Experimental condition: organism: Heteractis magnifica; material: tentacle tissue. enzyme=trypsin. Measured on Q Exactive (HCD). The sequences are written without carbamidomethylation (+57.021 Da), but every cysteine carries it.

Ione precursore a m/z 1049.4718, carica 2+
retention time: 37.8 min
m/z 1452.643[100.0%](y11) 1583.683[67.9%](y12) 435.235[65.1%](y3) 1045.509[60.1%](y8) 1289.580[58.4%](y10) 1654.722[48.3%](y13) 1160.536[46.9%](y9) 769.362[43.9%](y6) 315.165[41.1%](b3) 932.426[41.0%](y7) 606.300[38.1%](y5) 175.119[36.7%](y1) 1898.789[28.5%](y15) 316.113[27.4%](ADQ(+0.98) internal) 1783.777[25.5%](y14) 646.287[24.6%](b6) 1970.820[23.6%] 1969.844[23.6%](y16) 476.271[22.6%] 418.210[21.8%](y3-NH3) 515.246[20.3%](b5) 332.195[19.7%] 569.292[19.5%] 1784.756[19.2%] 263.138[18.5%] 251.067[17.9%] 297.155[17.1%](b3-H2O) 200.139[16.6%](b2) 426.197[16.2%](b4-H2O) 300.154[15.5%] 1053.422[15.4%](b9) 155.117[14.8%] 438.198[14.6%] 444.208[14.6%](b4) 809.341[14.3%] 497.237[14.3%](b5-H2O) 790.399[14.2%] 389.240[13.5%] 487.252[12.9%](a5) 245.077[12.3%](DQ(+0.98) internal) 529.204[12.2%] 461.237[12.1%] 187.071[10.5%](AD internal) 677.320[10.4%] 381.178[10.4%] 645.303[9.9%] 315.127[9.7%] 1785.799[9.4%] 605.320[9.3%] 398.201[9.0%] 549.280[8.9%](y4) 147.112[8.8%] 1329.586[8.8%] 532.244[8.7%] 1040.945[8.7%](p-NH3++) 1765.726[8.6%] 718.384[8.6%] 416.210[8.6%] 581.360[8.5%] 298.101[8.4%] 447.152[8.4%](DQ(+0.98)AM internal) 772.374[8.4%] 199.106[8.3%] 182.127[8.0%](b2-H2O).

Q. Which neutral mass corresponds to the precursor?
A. The m/z less the proton mass (1.00728), all multiplied by 2, is 2096.929 Da.

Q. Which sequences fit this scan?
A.
  KADQ(+0.98)AMYEDLYYGNPYR	99%

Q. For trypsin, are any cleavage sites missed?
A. The number of missed sites is 1: after K1.

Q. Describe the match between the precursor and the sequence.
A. The m/z calculates to 1049.4648, so the error is +6.7 ppm.

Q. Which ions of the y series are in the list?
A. y1, y3, y4, y5, y6, y7, y8, y9, y10, y11, y12, y13, y14, y15 and y16.

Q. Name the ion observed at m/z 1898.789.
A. m/z 1898.789 is labelled y15, which refers to the last 15 residues (DQAMYEDLYYGNPYR), charge 1+.